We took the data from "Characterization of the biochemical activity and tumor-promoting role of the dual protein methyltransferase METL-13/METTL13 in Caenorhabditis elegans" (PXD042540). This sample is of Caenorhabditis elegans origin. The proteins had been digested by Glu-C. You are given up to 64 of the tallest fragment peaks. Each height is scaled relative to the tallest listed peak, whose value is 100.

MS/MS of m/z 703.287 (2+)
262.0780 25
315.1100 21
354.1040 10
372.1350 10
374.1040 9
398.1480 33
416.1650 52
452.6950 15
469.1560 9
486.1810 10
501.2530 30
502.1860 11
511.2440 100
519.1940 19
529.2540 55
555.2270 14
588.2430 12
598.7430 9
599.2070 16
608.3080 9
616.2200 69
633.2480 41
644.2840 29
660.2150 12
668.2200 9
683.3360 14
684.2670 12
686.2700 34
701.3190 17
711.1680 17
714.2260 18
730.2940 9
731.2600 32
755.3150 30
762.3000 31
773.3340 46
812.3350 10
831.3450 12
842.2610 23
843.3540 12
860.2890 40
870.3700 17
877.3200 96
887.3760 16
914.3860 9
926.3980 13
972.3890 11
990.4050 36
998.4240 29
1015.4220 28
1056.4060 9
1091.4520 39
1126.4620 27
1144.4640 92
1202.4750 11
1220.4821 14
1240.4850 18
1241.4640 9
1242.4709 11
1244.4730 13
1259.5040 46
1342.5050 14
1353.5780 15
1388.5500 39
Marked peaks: 633.2480 [y5], 762.3000 [y6], 877.3200 [y7], 990.4050 [y8], 1091.4520 [y9], 1220.4821 [y10], 529.2540 [b5], 644.2840 [b6], 773.3340 [b7], 887.3760 [b8], 1015.4220 [b9], 1144.4640 [b10], 502.1860 [y4-NH3], 616.2200 [y5-NH3], 860.2890 [y7-NH3], 972.3890 [y8-H2O], 1202.4750 [y10-H2O], 511.2440 [b5-H2O], 755.3150 [b7-H2O], 998.4240 [b9-NH3], 1126.4620 [b10-H2O], 1240.4850 [b11-H2O]
Sequence: NAETIDENQENE - 0.99
PTMs: none
Intensity explained: 54%
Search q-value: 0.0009
Order not shown by the fragments: N1-A2, N11-E12